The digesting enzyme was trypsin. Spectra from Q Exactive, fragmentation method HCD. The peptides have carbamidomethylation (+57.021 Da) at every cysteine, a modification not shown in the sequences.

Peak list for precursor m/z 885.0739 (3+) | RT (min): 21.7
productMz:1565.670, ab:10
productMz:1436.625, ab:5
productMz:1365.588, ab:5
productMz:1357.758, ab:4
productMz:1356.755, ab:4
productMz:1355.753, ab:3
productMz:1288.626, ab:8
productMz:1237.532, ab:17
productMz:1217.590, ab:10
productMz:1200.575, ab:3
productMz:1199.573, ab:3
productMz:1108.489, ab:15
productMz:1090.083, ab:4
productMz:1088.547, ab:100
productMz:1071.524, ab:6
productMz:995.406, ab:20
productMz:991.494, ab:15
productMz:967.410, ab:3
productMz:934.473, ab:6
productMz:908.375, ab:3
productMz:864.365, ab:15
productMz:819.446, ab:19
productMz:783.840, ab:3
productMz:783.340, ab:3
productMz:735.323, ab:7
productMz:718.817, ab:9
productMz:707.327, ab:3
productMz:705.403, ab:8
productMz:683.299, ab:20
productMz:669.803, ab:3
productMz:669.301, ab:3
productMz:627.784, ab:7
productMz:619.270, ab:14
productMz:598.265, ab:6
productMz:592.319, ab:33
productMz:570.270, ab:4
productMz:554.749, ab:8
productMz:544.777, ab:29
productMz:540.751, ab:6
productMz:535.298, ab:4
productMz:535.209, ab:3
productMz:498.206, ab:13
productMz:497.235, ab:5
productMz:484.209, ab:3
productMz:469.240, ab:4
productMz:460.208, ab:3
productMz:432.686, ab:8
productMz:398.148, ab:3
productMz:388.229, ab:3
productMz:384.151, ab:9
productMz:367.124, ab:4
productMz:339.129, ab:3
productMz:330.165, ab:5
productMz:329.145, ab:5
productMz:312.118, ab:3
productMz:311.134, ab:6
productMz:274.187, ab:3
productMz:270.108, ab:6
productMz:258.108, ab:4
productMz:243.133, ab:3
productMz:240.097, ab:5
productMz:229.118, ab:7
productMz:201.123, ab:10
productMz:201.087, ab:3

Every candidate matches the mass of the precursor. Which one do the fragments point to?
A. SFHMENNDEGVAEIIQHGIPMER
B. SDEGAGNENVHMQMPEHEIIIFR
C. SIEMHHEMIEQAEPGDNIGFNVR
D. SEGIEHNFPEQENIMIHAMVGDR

Chosen: C (SIEMHHEMIEQAEPGDNIGFNVR). For the b and y ions, the match counts are 0 for A, 0 for B, 30 for C and 0 for D.

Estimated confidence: secure, 99%
Labelled peaks: {"y2 +VR": 274.19, "y3 +N": 388.23, "y4 +F": 535.30, "y5 +G": 592.32, "y6 +I": 705.40, "y7 +N": 819.45, "y8 +D": 934.47, "y9 +G": 991.49, "y10 +P": 1088.55, "y10(2+)": 544.78, "y11 +E": 1217.59, "y12 +A": 1288.63, "b2 +SI": 201.12, "b3 +E": 330.17, "b5 +MH": 598.27, "b6 +H": 735.32, "b7 +E": 864.37, "b7(2+)": 432.69, "b8 +M": 995.41, "b8(2+)": 498.21, "b9 +I": 1108.49, "b9(2+)": 554.75, "b10 +E": 1237.53, "b10(2+)": 619.27, "b11 +Q": 1365.59, "b11(2+)": 683.30, "b12 +A": 1436.63, "b12(2+)": 718.82, "b13 +E": 1565.67, "b13(2+)": 783.34, "y10-NH3": 1071.52, "y11-H2O": 1199.57, "a5": 570.27, "a6": 707.33, "a8": 967.41, "int(AE)": 201.09, "int(EQ-H2O)": 240.10, "int(IE)": 243.13, "int(EQ)": 258.11, "int(PGD)": 270.11, "int(EQA-H2O)": 311.13, "int(EQA)": 329.15, "int(PGDN)": 384.15, "int(EMH)": 398.15, "int(PGDNI)": 497.24, "int(EMHH)": 535.21, "b13(2+) iso1": 783.84, "y11-H2O iso1": 1200.58}